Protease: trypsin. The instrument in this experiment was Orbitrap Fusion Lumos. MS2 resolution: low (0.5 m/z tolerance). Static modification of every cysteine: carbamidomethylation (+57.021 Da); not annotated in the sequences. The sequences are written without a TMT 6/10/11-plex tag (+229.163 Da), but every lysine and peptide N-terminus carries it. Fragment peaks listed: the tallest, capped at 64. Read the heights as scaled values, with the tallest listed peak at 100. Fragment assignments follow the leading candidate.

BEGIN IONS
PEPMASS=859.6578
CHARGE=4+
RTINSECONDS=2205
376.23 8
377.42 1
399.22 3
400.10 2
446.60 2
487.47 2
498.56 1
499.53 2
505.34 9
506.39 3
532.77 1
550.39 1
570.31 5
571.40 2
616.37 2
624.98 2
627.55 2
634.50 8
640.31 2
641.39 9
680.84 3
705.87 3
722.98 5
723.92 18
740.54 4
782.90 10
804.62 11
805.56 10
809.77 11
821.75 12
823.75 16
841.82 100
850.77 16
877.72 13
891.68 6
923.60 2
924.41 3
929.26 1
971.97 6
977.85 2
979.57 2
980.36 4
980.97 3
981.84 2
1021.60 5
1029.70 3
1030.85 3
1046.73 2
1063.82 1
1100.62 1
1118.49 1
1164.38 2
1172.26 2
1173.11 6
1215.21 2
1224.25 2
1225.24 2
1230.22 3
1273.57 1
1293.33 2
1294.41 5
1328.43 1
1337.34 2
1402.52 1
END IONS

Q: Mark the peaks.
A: 376.23 (y1) | 505.34 (y2) | 634.50 (y3) | 499.53 (b3) | 570.31 (b4) | 641.39 (b5) | 804.62 (b6) | 891.68 (b7) | 616.37 (y3-H2O) | 850.77 (b14-H2O++ or y5) | 377.42 (y1 iso1) | 506.39 (y2 iso1) | 571.40 (b4 iso1)

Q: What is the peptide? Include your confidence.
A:
1) GLVAAYSGDS(ph)DNEEELVERLESEEEK (good)
2) GLVAAYS(ph)GDSDNEEELVERLESEEEK (speculative)

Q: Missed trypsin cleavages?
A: Missed cleavage count: 1; located after R19.

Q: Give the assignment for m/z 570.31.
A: m/z 570.31 is labelled b4, which refers to the first 4 residues (GLVA), charge 1+.

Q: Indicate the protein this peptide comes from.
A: RNA-binding protein 5 (RBM5, P52756), residues 615 to 640.